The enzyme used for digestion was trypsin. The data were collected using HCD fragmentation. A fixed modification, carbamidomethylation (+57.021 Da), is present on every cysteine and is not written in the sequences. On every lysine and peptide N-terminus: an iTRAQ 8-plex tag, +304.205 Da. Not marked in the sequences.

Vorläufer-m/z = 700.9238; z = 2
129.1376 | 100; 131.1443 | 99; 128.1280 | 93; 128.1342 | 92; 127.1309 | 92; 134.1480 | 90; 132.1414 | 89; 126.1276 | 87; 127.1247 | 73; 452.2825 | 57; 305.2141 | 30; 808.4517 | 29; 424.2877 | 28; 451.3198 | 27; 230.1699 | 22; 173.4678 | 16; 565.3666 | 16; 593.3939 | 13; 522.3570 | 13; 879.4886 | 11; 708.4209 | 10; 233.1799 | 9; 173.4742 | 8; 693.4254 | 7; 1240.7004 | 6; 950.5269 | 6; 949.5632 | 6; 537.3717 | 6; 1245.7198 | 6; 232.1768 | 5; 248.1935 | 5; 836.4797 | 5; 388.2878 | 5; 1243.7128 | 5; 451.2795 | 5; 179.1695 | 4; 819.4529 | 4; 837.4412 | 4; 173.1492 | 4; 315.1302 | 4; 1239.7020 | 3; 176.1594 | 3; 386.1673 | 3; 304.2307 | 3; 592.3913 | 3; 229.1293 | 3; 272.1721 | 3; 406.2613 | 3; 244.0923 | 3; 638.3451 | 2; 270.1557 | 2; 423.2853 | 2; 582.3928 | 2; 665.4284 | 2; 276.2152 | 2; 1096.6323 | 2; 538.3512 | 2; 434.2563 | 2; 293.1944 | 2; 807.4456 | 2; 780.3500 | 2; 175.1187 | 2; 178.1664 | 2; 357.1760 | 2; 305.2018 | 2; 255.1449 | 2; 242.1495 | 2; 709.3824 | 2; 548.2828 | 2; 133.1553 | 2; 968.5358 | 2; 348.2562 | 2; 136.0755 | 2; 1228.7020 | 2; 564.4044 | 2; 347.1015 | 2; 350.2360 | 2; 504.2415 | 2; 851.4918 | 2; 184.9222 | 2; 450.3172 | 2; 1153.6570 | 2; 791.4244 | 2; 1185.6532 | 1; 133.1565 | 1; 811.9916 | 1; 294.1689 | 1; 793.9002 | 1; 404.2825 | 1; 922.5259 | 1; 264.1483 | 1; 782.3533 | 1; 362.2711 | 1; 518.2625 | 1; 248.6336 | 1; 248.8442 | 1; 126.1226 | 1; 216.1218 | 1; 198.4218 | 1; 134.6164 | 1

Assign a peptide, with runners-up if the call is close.
FIQDAAK
Assignment confidence: 99%

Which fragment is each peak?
{"y(1)": 451.3198, "y(2)": 522.3570, "y(3)": 593.3939, "y(4)": 708.4209, "y(5)": 836.4797, "y(6)": 949.5632, "b(1)": 452.2825, "b(2)": 565.3666, "b(3)": 693.4254, "b(4)": 808.4517, "b(5)": 879.4886, "b(6)": 950.5269, "y(5)-NH3": 819.4529, "b(4)-NH3": 791.4244, "a(1)": 424.2877, "a(2)": 537.3717, "a(3)": 665.4284, "a(5)": 851.4918, "a(6)": 922.5259, "intact tag": 305.2141}